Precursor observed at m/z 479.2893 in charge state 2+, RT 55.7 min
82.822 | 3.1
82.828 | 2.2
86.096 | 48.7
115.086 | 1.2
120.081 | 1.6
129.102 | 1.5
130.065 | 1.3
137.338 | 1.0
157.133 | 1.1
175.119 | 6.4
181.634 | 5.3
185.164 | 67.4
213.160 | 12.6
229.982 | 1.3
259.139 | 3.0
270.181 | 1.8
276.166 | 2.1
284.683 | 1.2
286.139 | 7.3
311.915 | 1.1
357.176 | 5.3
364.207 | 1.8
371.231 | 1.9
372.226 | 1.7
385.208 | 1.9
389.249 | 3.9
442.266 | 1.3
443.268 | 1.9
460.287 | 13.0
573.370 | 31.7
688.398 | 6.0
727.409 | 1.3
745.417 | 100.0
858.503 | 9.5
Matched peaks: imm(L/I) (86.096), y1 (175.119), a2 (185.164), b2 (213.160), y2-NH3 (259.139), b3 (270.181), y2 (276.166), int. IGD (286.139), int. GDIA (357.176), y7-H2O++ (364.207), y3-NH3 (372.226), b4 (385.208), y3 (389.249), y4 (460.287), y5 (573.370), y6 (688.398), y7-H2O (727.409), y7 (745.417), y8 (858.503)
Putative peptide: VIGDIAITR
Conf.: confident, 99%
PTMs: none
Elemental formula: C42H76N12O13
Calculated mass: 956.5655 Da
Bond coverage: 8 of 8
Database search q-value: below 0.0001
Stretches of unproven order: none

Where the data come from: In terms of species, the sample is from Arabidopsis thaliana. Recorded for this sample: genotype: DCS2 overexpression (YFP tag); treatment: immunoprecipitation bait DCS2 (YFP tag). Protease for the digest: trypsin. Fragmentation: HCD; instrument: Orbitrap Fusion.